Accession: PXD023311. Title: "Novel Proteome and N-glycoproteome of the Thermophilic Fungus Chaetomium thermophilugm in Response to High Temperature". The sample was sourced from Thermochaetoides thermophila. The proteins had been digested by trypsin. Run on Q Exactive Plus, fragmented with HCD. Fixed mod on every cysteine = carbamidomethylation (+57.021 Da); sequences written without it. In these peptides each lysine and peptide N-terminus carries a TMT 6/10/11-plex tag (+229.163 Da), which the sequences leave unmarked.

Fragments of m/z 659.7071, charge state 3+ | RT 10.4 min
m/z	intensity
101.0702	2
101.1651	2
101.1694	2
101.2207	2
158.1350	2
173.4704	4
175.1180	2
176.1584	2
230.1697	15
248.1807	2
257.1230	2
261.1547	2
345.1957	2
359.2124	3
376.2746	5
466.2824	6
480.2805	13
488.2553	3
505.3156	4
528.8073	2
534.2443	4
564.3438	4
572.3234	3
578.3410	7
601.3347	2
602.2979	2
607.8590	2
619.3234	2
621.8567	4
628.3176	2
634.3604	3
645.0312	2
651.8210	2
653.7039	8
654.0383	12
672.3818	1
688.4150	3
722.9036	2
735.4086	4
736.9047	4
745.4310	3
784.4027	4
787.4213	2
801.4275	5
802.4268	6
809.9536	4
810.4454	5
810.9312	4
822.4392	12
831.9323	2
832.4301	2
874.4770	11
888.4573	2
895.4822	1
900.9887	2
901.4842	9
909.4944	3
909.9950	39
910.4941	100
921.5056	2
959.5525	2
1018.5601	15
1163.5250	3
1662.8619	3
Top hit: EENKPVSTEEK
How sure: 99%
Modifications: only the fixed ones | Chemical formula: C77[13C]12H148N17[15N]3O29 | Calculated mass: 1976.1035 Da | Precursor mass error: -2.0 ppm | Species: Chaetomium thermophilum | Neutral mass: 1976.099 Da | Termini: one end was not made by the enzyme | Residues the ladder does not order: none
Matched peaks:
whole tag: 230.17
b1: 359.21
y1: 376.27
b4²⁺: 480.28
b2: 488.26
y2: 505.32
b5²⁺: 528.81
b6²⁺: 578.34
b3: 602.30
b7²⁺: 621.86
y3: 634.36
precursor-H2O³⁺: 653.70
precursor-NH3³⁺: 654.04
b8²⁺: 672.38
y8²⁺: 688.42
y4: 735.41
b9²⁺: 736.90
y9²⁺: 745.43
b10²⁺: 801.43
y10²⁺: 809.95
y5: 822.44
y6: 921.51
b4: 959.55
y7: 1018.56